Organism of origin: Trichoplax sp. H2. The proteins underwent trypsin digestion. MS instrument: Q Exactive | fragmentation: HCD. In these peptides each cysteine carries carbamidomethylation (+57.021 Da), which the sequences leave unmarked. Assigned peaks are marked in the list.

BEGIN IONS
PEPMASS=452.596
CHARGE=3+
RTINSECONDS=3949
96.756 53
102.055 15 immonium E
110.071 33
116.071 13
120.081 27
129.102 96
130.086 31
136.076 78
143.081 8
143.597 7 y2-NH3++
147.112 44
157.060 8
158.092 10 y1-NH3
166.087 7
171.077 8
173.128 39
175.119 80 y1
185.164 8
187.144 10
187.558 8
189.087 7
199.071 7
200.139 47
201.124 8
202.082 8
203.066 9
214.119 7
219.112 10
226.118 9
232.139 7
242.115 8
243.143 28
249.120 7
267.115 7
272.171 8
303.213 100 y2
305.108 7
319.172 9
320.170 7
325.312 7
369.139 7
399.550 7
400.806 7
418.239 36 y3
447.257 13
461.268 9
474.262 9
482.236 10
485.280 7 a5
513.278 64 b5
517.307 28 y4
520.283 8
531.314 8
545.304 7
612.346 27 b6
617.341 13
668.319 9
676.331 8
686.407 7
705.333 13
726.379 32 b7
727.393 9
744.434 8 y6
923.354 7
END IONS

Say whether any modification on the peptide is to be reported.
No, none.

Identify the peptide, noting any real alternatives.
GREVAVNLVDKR
Match probability: 99%

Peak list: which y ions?
y1, y2, y3, y4 and y6.

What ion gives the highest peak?
m/z 303.213, ion y2, the last 2 residues (KR), charge 1+.